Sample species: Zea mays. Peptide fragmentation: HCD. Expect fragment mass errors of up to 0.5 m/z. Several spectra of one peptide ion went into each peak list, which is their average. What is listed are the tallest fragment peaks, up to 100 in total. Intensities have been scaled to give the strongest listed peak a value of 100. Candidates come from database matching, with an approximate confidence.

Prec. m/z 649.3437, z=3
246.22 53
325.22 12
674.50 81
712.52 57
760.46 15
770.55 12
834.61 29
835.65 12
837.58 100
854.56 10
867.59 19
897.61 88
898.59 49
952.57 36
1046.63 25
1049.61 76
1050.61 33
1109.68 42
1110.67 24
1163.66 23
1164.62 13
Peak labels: 246.22 (y2 +AR), 674.50 (y6), 837.58 (y7 +Y), 952.57 (y8 +D), 1049.61 (y9 +P), 1163.66 (y10 +N), 712.52 (b6), 897.61 (b8 +AN), 1109.68 (b10 +PD), 898.59 (b8 13C), 1050.61 (y9 13C), 1110.67 (b10 13C), 1164.62 (y10 13C)
Peptide candidates:
- RLPM[Oxidation]VVANPDYVTVEAR 90%
Modified residues: oxidation on M4; Calculated mass: 1945.0091 Da; Explained intensity: 83%; Backbone bonds with an ion: 7 of 16; Order not fixed by the main ion series: R1-V6, V12-E15, A16-R17